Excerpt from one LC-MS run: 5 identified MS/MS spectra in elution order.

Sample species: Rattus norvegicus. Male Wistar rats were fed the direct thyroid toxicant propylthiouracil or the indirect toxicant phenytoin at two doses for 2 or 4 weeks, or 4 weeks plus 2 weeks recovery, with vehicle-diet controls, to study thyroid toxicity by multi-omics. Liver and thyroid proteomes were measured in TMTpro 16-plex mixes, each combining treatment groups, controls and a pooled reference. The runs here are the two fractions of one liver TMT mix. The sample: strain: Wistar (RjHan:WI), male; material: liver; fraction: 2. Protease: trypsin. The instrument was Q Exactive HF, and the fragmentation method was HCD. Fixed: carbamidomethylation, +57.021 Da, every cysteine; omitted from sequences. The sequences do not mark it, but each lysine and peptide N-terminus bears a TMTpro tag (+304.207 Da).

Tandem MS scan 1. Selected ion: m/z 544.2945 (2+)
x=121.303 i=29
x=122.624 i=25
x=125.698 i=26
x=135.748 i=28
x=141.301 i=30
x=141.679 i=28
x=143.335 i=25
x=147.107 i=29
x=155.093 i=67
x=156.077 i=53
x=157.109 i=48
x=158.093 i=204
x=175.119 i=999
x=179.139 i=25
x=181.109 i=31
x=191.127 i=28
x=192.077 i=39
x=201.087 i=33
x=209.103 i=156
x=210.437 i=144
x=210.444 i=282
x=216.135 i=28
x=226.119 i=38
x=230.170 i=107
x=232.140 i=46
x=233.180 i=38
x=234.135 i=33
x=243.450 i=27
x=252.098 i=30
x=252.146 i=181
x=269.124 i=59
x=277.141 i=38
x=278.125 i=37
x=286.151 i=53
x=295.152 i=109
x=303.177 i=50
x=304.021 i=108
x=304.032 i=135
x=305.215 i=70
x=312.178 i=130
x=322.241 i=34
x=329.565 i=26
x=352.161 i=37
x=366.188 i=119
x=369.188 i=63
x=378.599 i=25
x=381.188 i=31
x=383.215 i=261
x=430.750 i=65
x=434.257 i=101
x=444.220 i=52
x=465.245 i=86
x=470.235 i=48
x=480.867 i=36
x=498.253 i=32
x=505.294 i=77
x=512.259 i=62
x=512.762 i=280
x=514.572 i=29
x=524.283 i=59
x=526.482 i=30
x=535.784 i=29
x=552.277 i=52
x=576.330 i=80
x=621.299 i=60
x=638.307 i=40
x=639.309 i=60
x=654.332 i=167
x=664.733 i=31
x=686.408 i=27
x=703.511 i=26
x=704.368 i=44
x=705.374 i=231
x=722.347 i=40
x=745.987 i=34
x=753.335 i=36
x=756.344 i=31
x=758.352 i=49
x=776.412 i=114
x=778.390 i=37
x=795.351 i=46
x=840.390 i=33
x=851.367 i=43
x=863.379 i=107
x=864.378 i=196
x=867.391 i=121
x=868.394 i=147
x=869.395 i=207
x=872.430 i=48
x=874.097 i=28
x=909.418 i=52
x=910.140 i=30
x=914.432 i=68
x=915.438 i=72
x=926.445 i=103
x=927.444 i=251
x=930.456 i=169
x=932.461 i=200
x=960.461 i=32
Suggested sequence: EAAEAHR [high]
Explained intensity: 34% | Backbone bonds with an ion: 6 of 6 | Residues the ladder does not order: none
Peak assignments:
* 157.11 = y1-H2O
* 158.09 = y1-NH3
* 175.12 = y1
* 295.15 = y2-NH3
* 305.22 = whole tag
* 312.18 = y2
* 366.19 = y3-NH3
* 383.22 = y3
* 434.26 = b1
* 505.29 = b2
* 512.26 = y4
* 535.78 = prec-NH3++
* 576.33 = b3
* 654.33 = y6
* 705.37 = b4
* 776.41 = b5

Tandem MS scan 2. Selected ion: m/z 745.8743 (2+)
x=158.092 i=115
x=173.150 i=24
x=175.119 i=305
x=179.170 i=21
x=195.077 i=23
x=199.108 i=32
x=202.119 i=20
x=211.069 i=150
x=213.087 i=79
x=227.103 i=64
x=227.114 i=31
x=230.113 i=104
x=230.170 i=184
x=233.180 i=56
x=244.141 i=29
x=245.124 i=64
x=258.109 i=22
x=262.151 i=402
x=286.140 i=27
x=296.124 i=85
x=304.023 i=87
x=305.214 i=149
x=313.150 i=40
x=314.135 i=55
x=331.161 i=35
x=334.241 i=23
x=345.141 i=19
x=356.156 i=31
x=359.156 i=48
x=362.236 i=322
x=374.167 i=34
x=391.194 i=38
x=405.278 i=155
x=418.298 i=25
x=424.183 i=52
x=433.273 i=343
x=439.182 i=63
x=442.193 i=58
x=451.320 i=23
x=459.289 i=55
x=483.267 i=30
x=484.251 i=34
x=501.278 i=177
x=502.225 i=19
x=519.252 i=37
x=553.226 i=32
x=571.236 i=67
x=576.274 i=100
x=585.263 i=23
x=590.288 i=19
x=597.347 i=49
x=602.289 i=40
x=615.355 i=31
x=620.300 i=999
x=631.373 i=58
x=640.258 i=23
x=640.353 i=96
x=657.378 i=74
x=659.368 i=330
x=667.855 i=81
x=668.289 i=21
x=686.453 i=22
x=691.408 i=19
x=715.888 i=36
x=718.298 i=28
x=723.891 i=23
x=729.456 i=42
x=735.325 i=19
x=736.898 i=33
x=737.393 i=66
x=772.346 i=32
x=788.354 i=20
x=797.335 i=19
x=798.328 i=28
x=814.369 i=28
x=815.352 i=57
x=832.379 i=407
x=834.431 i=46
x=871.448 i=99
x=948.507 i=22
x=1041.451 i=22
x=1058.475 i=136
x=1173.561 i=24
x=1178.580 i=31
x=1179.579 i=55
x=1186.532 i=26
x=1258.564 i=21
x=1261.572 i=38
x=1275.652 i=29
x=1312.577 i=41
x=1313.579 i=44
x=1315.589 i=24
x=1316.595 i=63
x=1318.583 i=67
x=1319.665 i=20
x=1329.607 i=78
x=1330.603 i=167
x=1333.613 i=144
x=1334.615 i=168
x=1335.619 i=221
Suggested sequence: GAPEPDTQESR [high]
Explained intensity: 60% | Backbone bonds with an ion: 9 of 10 | Residues the ladder does not order: P3-E4
Peak assignments:
* 158.09 = y1-NH3
* 175.12 = y1
* 199.11 = internal-PE-CO
* 202.12 = internal-TQ-CO
* 213.09 = internal-PD
* 227.10 = internal-PE
* 230.11 = internal-TQ
* 244.14 = y2-H2O
* 245.12 = y2-NH3
* 258.11 = internal-QE
* 262.15 = y2
* 296.12 = internal-PDT-H2O
* 305.21 = whole tag
* 314.14 = internal-PDT
* 334.24 = a1
* 345.14 = internal-DTQ
* 359.16 = internal-TQE
* 362.24 = b1
* 374.17 = y3-NH3
* 391.19 = y3
* 405.28 = a2
* 433.27 = b2
* 439.18 = internal-PEPD
* 442.19 = internal-PDTQ
* 502.23 = y4-NH3
* 519.25 = y4
* 571.24 = internal-PDTQE
* 602.29 = y5-H2O
* 620.30 = y5
* 631.37 = a4
* 659.37 = b4
* 668.29 = internal-PEPDTQ
* 718.30 = y6-NH3
* 735.33 = y6
* 814.37 = y7-H2O
* 815.35 = y7-NH3
* 832.38 = y7
* 871.45 = b6
* 1041.45 = y9-NH3
* 1058.48 = y9

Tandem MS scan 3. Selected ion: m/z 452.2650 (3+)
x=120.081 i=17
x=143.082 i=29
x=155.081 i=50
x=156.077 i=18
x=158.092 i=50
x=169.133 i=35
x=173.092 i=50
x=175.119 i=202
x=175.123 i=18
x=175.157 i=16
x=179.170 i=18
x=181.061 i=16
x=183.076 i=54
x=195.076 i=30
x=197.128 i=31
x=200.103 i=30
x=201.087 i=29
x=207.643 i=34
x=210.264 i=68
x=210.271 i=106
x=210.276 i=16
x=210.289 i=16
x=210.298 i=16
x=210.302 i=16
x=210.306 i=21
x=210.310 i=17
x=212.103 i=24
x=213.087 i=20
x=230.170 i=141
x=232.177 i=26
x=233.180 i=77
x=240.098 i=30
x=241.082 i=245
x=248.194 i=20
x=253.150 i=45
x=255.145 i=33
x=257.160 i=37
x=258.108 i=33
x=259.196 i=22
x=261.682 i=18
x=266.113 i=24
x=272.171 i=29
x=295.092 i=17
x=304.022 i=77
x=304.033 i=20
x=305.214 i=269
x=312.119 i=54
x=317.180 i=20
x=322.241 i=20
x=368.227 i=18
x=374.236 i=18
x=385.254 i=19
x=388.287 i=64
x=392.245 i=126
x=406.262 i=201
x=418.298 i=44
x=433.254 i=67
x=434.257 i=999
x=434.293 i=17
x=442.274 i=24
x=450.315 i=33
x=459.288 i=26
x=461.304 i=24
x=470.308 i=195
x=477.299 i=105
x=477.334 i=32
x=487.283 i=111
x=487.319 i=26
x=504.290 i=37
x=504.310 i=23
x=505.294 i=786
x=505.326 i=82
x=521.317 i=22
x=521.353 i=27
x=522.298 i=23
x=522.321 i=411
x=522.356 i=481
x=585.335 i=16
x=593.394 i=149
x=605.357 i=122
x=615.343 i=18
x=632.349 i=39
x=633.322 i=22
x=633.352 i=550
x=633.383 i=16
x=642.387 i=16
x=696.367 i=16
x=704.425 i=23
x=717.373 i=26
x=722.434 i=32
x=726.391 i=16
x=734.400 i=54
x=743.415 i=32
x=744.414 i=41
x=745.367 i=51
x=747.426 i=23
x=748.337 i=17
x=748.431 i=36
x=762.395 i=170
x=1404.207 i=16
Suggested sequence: EAQEAAK [high]
Explained intensity: 57% | Backbone bonds with an ion: 5 of 6 | Residues the ladder does not order: A6-K7
Peak assignments:
* 143.08 = internal-AA
* 173.09 = internal-EA-CO
* 183.08 = internal-EA-H2O
* 200.10 = internal-AQ
* 201.09 = internal-EA
* 240.10 = internal-QE-H2O
* 258.11 = internal-QE
* 261.68 = y2++
* 305.21 = whole tag
* 406.26 = a1
* 434.26 = b1
* 434.29 = y1-NH3
* 477.30 = a2
* 487.28 = b2-H2O
* 505.29 = b2
* 505.33 = y2-NH3
* 522.36 = y2
* 593.39 = y3
* 605.36 = a3
* 615.34 = b3-H2O
* 633.35 = b3
* 704.43 = y4-H2O
* 722.43 = y4
* 734.40 = a4
* 745.37 = b4-NH3
* 762.40 = b4

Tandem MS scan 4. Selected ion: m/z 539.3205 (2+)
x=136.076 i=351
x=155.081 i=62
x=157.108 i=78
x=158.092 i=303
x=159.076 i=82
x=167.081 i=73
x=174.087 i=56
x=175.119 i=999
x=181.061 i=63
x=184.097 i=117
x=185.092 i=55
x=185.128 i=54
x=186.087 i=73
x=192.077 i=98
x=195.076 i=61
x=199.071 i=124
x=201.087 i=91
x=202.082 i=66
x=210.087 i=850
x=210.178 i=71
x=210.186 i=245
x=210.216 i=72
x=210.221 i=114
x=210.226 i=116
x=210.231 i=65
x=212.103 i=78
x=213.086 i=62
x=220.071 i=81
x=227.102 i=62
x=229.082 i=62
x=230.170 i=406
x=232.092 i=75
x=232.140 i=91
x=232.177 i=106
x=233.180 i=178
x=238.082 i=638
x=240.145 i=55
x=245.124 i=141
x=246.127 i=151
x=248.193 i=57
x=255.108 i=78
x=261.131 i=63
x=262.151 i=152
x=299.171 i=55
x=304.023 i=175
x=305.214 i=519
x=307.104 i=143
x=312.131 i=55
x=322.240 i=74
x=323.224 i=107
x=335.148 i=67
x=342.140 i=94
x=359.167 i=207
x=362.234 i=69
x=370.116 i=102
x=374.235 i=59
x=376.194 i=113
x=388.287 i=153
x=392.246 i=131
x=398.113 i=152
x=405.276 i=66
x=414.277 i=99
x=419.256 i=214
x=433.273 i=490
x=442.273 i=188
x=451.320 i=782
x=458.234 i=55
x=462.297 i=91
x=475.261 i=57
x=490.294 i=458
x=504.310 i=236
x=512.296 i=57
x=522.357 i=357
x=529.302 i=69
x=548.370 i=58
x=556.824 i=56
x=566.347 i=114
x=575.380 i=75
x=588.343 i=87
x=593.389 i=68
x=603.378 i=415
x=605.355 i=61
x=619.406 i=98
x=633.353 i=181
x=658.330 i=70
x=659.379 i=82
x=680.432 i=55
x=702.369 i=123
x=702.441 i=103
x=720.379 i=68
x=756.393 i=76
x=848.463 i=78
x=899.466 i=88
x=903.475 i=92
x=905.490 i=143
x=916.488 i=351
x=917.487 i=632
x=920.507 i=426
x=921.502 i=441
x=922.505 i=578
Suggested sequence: NALVNSR [high]
Explained intensity: 24% | Backbone bonds with an ion: 6 of 6 | Residues the ladder does not order: none
Peak assignments:
* 157.11 = y1-H2O
* 158.09 = y1-NH3
* 175.12 = y1
* 245.12 = y2-NH3
* 262.15 = y2
* 305.21 = whole tag
* 359.17 = y3-NH3
* 376.19 = y3
* 419.26 = b1
* 458.23 = y4-NH3
* 462.30 = a2
* 475.26 = y4
* 490.29 = b2
* 575.38 = a3
* 588.34 = y5
* 603.38 = b3
* 659.38 = y6
* 702.44 = b4

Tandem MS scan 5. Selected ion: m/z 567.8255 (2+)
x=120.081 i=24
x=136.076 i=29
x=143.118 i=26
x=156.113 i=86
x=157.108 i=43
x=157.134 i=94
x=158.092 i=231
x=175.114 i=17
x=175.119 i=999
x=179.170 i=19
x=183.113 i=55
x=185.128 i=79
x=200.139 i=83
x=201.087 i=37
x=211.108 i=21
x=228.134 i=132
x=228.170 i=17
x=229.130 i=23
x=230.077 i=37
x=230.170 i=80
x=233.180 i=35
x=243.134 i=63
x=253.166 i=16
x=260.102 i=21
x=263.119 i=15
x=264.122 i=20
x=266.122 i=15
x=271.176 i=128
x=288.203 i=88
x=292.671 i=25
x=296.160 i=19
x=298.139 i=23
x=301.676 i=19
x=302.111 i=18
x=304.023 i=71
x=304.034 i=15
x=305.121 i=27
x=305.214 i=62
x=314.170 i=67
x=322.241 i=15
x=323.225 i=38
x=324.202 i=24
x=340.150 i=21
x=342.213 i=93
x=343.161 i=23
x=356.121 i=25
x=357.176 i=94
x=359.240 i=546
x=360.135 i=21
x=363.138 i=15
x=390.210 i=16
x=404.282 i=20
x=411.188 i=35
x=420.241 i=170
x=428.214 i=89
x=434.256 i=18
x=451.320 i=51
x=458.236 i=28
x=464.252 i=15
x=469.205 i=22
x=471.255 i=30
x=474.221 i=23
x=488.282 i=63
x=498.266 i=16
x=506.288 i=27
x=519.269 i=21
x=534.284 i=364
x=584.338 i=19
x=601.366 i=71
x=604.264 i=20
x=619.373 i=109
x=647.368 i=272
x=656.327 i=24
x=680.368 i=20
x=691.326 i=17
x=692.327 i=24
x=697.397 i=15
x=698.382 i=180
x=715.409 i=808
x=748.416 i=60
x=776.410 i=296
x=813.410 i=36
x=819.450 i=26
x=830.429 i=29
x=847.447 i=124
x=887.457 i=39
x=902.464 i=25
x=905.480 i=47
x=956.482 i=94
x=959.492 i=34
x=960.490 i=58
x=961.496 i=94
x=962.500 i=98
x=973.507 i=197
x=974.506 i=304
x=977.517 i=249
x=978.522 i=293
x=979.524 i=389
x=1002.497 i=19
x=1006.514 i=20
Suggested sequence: DNLEALR [high]
Explained intensity: 63% | Backbone bonds with an ion: 6 of 6 | Residues the ladder does not order: none
Peak assignments:
* 157.11 = y1-H2O
* 157.13 = internal-AL-CO
* 158.09 = y1-NH3
* 175.12 = y1
* 185.13 = internal-AL
* 200.14 = internal-NL-CO
* 201.09 = internal-EA
* 228.13 = internal-NL
* 243.13 = internal-LE
* 271.18 = y2-NH3
* 288.20 = y2
* 292.67 = y5-NH3++
* 296.16 = internal-LEA-H2O
* 305.21 = whole tag
* 314.17 = internal-LEA
* 342.21 = y3-NH3
* 357.18 = internal-NLE
* 359.24 = y3
* 420.24 = b1
* 428.21 = internal-NLEA
* 471.26 = y4-NH3
* 488.28 = y4
* 506.29 = a2
* 534.28 = b2
* 584.34 = y5-NH3
* 601.37 = y5
* 619.37 = a3
* 647.37 = b3
* 697.40 = y6-H2O
* 698.38 = y6-NH3
* 715.41 = y6
* 748.42 = a4
* 776.41 = b4
* 819.45 = a5
* 847.45 = b5